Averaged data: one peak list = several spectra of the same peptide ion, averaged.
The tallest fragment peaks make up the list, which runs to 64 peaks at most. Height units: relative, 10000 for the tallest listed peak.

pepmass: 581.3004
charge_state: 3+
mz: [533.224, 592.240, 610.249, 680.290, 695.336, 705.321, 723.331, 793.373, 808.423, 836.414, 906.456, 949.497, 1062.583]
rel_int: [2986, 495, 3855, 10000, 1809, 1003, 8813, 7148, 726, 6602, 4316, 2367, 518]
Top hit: AHTDAGGLILLFQDDR 90%
PTMs: none | Calculated monoisotopic mass: 1740.8795 Da | Bonds covered: 6 of 15 | Residues the ladder does not order: A1-G7, Q13-R16
What each peak is: [(533.224, "y4"), (592.240, "b7-H2O"), (610.249, "b7"), (680.290, "y5"), (695.336, "a8"), (705.321, "b8-H2O"), (723.331, "b8"), (793.373, "y6"), (808.423, "a9"), (836.414, "b9"), (906.456, "y7"), (949.497, "b10"), (1062.583, "b11")]

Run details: The material is from Zea mays. Peptides were fragmented with CID.